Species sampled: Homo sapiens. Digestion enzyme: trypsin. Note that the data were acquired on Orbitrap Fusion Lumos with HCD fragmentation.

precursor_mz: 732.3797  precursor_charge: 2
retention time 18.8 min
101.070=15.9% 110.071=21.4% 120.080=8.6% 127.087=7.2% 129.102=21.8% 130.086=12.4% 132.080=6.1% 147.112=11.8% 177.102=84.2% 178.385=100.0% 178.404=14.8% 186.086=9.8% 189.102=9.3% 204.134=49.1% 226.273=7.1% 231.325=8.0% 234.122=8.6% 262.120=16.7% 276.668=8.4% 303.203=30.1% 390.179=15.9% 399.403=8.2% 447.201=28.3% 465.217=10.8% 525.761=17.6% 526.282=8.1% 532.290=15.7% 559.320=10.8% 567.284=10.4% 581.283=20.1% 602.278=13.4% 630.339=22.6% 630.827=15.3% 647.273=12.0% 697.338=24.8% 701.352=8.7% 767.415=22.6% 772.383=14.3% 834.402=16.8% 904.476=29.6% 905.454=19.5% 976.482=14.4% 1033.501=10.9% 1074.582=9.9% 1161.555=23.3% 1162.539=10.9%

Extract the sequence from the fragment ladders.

With m/z 732.3797 and charge 2+, the precursor has a neutral mass of 1462.745 Da.

Start at 19.018 (water plus a proton) and follow the y series from the C-terminus:
y1 147.112: +128.094 = K
y2 204.134: +57.022 = G
y3 303.203: +99.069 = V
y? 559.320: +256.117 = a mass that would fit Q + Q
y? 767.415: +208.095 = a mass that would fit A + H
y? 904.476: +137.061 = H
y? 1074.582: +170.106 = a mass that would fit A + V, or G + L/I
Subtract the last y ion from the whole peptide (MH+): 389.17 = a gap, left open

b ladder from the N-terminus, baseline proton = 1.007:
b2 262.120: +261.113 = a mass that would fit F + N
b3 390.179: +128.059 = Q
b4 447.201: +57.022 = G
b6 697.338: +250.137 = a mass that would fit H + L/I
b7 834.402: +137.064 = H
b8 905.454: +71.052 = A
b9 976.482: +71.028 = A
b10 1033.501: +57.019 = G
b11 1161.555: +128.054 = Q
End of the b ladder to MH+ - H2O: 284.19 = a mass that would fit K + R

Across the two ladders, b 447.201 to the complement of y 904.476: 113.08 = L/I

So far the sequence reads [261.113]QGLHHAAGQVGK, with masses in place of the unread parts. Any L could be I.

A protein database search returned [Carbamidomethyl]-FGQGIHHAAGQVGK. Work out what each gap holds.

[Carbamidomethyl]-FG weighs 261.111, for the gap of 261.113.
Whole peptide: calculated 1462.743 Da, measured 1462.745.

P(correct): 0.90
Fragment ions:
101.070 imm. Q
110.071 imm. H
120.080 imm. F
129.102 y1-H2O
130.086 y1-NH3
147.112 y1
177.102 a1
186.086 int GQ
204.134 y2
234.122 a2
262.120 b2
303.203 y3
390.179 b3
447.201 b4
559.320 y6
581.283 b11^2
630.339 y13^2
630.827 b12^2
697.338 b6
767.415 y8
834.402 b7
904.476 y9
905.454 b8
976.482 b9
1033.501 b10
1074.582 y11
1161.555 b11